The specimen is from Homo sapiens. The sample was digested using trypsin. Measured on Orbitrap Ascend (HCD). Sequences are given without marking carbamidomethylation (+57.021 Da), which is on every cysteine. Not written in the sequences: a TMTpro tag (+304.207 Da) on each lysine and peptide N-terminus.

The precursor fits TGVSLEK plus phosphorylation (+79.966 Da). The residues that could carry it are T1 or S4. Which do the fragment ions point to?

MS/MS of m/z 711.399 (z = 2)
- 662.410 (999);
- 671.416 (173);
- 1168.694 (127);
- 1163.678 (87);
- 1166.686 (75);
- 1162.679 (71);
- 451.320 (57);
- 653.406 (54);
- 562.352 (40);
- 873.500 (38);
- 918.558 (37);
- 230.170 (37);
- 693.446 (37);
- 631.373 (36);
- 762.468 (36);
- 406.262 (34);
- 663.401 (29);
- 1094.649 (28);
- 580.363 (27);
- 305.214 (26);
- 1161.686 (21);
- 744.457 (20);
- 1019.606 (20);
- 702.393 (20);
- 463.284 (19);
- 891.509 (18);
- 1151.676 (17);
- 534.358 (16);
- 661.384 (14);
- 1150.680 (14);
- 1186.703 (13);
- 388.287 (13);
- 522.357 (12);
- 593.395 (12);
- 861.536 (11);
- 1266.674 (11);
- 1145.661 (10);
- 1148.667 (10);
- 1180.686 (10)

Assigned site S4: TGVS(+79.97)LEK. For b1 at 406.262 and b2 at 463.284, S4 gives a match and placement on T1 gives none.

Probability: 0.99
Fragment matches: 305.214 [whole tag], 406.262 [b1], 451.320 [y1], 463.284 [b2], 534.358 [a3], 562.352 [b3], 580.363 [y2], 631.373 [b4-H3PO4], 662.410 [p-H3PO4++], 693.446 [y3], 702.393 [p-H2O++], 744.457 [b5-H3PO4], 762.468 [y4-H3PO4], 861.536 [y5-H3PO4], 873.500 [b6-H3PO4], 918.558 [y6-H3PO4]